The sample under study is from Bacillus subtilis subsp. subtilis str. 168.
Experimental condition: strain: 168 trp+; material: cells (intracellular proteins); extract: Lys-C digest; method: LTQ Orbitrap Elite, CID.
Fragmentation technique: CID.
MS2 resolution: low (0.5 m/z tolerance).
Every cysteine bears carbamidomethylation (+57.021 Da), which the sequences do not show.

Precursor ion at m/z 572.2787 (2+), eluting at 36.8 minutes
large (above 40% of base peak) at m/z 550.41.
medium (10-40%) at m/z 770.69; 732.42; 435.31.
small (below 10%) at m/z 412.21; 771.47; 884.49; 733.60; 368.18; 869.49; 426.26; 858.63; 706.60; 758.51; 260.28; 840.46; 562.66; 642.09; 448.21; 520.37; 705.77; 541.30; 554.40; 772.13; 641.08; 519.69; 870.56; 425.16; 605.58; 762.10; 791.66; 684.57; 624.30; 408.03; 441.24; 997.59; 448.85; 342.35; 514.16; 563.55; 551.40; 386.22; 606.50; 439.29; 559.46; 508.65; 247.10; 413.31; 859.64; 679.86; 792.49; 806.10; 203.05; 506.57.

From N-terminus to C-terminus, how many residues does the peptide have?
9 residues.

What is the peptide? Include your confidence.
[Delta:H(2)C(2)]-TFHPDMEIK (prob. 85%)

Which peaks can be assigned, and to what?
y2	260.28
b3	412.21
b3 iso1	413.31
y7++	435.31
y4	520.37
y6	732.42
y6 iso1	733.60
y7	869.49
y7 iso1	870.56
b7	884.49

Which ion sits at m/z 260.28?
What appears at m/z 260.28 is y2, namely the last 2 residues (IK), charge 1+.

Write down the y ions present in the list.
y2, y4, y6 and y7.

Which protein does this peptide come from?
Large ribosomal subunit protein uL6 (rplF, P46898), residues 37 to 45.

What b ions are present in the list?
b3 and b7.